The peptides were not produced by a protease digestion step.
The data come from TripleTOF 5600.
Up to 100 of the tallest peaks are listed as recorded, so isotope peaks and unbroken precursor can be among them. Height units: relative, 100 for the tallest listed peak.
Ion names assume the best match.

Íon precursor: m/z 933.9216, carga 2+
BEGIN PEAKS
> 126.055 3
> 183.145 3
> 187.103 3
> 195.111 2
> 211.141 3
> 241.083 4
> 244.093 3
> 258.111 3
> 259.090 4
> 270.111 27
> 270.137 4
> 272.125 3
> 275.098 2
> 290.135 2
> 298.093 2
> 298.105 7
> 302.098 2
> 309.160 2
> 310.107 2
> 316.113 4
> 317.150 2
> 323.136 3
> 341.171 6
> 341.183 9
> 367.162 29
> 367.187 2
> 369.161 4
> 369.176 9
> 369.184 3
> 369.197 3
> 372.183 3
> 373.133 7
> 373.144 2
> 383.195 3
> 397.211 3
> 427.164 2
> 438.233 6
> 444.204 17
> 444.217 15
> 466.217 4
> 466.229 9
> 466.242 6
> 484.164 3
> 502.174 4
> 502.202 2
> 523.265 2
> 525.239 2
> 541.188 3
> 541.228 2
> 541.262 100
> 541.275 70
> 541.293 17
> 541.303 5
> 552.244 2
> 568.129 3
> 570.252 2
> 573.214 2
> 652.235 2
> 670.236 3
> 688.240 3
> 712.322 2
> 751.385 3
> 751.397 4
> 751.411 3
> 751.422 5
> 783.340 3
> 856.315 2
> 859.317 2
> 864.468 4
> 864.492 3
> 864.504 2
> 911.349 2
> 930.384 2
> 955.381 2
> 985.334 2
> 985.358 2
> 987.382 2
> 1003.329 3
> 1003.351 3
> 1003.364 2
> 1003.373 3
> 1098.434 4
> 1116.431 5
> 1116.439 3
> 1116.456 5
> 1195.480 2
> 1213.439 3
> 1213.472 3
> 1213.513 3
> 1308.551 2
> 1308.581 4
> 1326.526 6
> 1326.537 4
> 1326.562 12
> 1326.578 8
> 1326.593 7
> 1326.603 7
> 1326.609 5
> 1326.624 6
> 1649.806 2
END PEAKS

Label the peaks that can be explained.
[(290.135, "y(3)+"), (444.204, "y(5)+"), (541.262, "y(6)+"), (751.397, "y(8)+"), (864.492, "y(9)+"), (316.113, "b(3)+"), (373.133, "b(4)+"), (502.174, "b(5)+"), (573.214, "b(6)+"), (1003.351, "b(10)+"), (1116.431, "b(11)+"), (1213.472, "b(12)+"), (1326.562, "b(13)+"), (272.125, "y(3)-H2O+"), (298.105, "b(3)-H2O+"), (484.164, "b(5)-H2O+"), (985.334, "b(10)-H2O+"), (1098.434, "b(11)-H2O+"), (1195.480, "b(12)-H2O+"), (1308.551, "b(13)-H2O+"), (244.093, "int. AGD"), (302.098, "int. GDE"), (367.162, "int. PPGD"), (369.176, "int. PGDV"), (466.229, "int. PPGDV")]

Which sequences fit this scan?
  GEEGEAGDEELPLPPGDVG | 98%

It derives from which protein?
Phosphatidylinositol 4-kinase type 2-beta (PI4K2B, Q8TCG2), residues 54 to 72.

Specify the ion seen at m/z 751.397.
What appears at m/z 751.397 is y(8)+, namely the last 8 residues (PLPPGDVG), charge 1+.